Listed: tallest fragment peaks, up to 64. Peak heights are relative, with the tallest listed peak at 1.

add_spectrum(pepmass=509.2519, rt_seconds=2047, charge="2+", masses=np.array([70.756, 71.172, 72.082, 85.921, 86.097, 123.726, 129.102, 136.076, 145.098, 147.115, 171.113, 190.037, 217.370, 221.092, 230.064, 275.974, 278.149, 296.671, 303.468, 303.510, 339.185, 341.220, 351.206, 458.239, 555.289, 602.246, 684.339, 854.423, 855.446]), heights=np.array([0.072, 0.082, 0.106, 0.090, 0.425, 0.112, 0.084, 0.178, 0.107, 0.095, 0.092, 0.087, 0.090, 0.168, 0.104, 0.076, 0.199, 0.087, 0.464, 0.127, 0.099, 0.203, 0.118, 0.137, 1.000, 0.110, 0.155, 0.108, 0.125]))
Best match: YGLEPPGER (confident)
Precursor error: -3.4 ppm
Cleavages seen: 5 of 8
Precursor neutral mass: 1016.489 Da
Fragment annotation: Imm-L/I 86.097, Imm-Y 136.076, internal-GL 171.113, b2 221.092, y5 2+ 278.149, y4 458.239, y5 555.289, y6 684.339, y8 854.423

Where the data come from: organism=Drosophila melanogaster. Recorded for this sample: material: cultured cells; medium: Schneider's Drosophila medium; time: 48 h. Proteins were cut into peptides with trypsin. The instrument was Q Exactive HF, and the fragmentation method was HCD.